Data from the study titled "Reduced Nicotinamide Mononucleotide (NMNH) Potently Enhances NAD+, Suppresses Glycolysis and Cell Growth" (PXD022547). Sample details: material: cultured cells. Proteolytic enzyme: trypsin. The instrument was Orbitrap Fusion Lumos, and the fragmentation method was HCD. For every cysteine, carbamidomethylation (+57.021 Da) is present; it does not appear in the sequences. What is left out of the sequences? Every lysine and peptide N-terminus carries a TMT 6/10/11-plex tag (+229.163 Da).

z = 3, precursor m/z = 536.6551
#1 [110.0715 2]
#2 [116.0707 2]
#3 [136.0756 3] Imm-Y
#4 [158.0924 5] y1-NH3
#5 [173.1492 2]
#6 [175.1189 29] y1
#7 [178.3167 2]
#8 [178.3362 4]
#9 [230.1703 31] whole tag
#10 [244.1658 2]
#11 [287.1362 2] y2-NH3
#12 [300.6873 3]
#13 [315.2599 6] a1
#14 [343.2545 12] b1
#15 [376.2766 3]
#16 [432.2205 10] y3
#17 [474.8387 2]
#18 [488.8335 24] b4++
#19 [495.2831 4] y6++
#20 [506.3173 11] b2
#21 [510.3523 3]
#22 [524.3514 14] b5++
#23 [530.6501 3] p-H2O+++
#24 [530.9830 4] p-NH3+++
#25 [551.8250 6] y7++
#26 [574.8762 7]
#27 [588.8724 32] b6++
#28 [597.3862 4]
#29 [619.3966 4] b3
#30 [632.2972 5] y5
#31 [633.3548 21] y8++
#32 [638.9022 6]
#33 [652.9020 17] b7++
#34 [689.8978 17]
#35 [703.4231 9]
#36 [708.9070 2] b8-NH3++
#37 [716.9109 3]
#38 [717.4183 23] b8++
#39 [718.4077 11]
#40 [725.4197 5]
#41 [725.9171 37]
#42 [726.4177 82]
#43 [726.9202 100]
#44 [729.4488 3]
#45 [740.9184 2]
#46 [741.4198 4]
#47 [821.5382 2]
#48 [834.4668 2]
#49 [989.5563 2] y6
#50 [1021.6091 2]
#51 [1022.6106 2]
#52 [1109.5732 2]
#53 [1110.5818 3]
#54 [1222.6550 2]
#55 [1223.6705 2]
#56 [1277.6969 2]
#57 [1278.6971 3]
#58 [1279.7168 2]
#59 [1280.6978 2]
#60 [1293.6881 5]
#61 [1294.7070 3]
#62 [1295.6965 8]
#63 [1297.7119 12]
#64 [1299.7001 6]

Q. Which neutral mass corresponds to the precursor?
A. Using (m/z − 1.00728) × 3, the mass is 1606.943 Da.

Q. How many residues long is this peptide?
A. 9 amino acid residues.

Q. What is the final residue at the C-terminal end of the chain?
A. R, arginine.

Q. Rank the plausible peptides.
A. LYLKAEQER
Probability: 99%
Not ruled out: none found

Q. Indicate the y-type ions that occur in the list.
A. y1, y3, y5, y6, y7 and y8.

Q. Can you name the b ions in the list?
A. b1, b2, b3, b4, b5, b6, b7 and b8.